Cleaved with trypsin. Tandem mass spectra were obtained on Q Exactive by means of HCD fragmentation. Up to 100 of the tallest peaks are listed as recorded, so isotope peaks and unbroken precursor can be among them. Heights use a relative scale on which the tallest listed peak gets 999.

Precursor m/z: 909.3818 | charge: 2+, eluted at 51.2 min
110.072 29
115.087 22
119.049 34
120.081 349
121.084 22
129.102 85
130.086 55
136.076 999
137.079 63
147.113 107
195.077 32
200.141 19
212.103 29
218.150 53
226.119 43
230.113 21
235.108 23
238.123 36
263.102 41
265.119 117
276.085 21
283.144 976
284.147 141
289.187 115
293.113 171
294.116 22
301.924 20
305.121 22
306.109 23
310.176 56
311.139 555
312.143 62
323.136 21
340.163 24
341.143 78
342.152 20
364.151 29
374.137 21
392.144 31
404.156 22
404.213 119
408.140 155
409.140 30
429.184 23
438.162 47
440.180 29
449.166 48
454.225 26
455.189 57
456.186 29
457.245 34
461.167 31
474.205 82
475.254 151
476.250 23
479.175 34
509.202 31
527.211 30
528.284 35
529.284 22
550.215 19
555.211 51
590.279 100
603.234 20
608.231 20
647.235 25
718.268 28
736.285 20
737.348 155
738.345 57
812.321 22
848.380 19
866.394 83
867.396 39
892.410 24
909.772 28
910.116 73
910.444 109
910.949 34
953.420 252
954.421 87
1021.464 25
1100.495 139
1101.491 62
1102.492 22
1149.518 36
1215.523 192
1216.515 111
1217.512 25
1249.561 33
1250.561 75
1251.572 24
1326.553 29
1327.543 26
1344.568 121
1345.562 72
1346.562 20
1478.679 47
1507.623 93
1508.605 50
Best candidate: YFYEDFSEFDADAAK (confidence 99%)
Mods: none
Monoisotopic mass: 1816.7468 Da
Explained intensity: 79%
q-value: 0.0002
Precursor neutral mass: 1816.749 Da
Identified fragments:
- y1, 147.113
- y2, 218.150
- y3, 289.187
- y4, 404.213
- y5, 475.254
- y6, 590.279
- y7, 737.348
- y8, 866.394
- y9, 953.420
- y10, 1100.495
- y11, 1215.523
- y12, 1344.568
- y13, 1507.623
- b2, 311.139
- b3, 474.205
- b4, 603.234
- b5, 718.268
- y1-H2O, 129.102
- y1-NH3, 130.086
- y2-H2O, 200.141
- y5-H2O, 457.245
- y8-H2O, 848.380
- y12-H2O, 1326.553
- b3-H2O, 456.186
- a2, 283.144
- internal FS, 235.108
- internal DF, 263.102
- internal YE-CO, 265.119
- internal YE, 293.113
- internal FSE, 364.151
- internal EDF-H2O, 374.137
- internal EDF, 392.144
- internal YED, 408.140
- internal FYE, 440.180
- internal FDAD, 449.166
- internal EDFS, 479.175
- internal FYED, 555.211
- immonium F, 120.081
- immonium Y, 136.076
- immonium F iso1, 121.084
- immonium Y iso1, 137.079
- a2 iso1, 284.147
- internal YE iso1, 294.116
- b2 iso1, 312.143
- internal YED iso1, 409.140
- y7 iso1, 738.345
- y8 iso1, 867.396
- y9 iso1, 954.421
- y10 iso1, 1101.491
- y10 iso2, 1102.492
- y12 iso1, 1345.562
- y12 iso2, 1346.562